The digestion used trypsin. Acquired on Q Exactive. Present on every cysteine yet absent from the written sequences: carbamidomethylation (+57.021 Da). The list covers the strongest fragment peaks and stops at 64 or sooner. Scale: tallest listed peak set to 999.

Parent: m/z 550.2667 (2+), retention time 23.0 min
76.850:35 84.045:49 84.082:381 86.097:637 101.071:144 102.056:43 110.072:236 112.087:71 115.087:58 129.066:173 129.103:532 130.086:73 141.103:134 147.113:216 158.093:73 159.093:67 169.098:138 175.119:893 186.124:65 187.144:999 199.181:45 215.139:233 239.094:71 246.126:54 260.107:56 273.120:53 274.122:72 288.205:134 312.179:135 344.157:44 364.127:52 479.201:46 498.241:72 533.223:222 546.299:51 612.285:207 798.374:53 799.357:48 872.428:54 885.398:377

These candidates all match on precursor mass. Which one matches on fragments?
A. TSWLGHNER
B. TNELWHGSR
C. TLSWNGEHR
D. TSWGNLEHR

Candidate C: TLSWNGEHR. Matches among the b and y ions: 2 for A, 1 for B, 7 for C and 2 for D.

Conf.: secure, 99%
Fragment assignments:
ion	m/z
y1	175.119
y2	312.179
y4	498.241
y5	612.285
y6	798.374
y7	885.398
b2	215.139
y1-NH3	158.093
a2	187.144
SW-CO internal	246.126
SW internal	274.122
immonium E-H2O	84.045
immonium L/I	86.097
immonium E	102.056
immonium H	110.072
immonium R-NH3	112.087
immonium W	159.093